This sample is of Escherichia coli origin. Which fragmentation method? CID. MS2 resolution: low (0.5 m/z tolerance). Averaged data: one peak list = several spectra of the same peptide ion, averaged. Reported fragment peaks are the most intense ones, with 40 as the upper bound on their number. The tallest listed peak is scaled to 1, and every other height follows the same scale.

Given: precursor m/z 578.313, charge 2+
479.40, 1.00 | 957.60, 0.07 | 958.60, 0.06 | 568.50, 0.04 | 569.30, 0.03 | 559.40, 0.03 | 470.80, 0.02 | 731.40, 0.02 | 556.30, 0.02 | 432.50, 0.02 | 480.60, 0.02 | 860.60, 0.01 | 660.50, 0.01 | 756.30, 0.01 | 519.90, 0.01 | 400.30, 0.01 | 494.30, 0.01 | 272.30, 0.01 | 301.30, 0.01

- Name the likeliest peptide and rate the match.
  VVPEAMEKPR (high)

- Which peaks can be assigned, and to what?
  - y2, 272.30
- y8++, 479.40
- y6, 731.40
- y8, 957.60

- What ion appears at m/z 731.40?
  The m/z 731.40 peak is y6, meaning the last 6 residues (AMEKPR), charge 1+.